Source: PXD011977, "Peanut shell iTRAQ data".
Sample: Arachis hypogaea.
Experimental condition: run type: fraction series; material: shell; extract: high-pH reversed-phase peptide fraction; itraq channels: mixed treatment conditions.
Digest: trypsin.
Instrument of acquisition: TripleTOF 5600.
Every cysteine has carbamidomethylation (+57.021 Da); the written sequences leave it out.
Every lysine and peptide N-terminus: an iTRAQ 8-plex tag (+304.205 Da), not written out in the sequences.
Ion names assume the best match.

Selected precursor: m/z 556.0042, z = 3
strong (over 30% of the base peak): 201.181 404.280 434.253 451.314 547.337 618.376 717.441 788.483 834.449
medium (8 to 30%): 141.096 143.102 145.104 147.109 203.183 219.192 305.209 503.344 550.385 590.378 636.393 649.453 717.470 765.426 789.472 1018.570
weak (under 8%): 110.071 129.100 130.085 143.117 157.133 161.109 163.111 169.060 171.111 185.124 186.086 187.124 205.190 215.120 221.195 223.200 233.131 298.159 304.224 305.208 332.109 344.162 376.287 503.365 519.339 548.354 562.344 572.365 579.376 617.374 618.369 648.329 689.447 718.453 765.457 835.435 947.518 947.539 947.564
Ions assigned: 143.12 internal AV-CO, 171.11 internal AV, 186.09 internal GQ, 305.21 cleaved tag, 434.25 b1, 451.31 y1, 519.34 a2, 547.34 b2, 562.34 y2-NH3, 579.38 y2, 590.38 a3, 618.38 b3, 636.39 y3, 689.45 a4, 717.44 b4, 765.43 y4, 788.48 b5
Assignment: ELAVAIEGQK - 99%
Modified residues: only the fixed ones
Formula: C60[13C]14H128N18[15N]2O22
Theoretical neutral mass: 1664.9922 Da
Error: -0.9 ppm
Matched intensity: 49%
Bonds covered: 9 of 9
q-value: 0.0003
Order taken from the database: none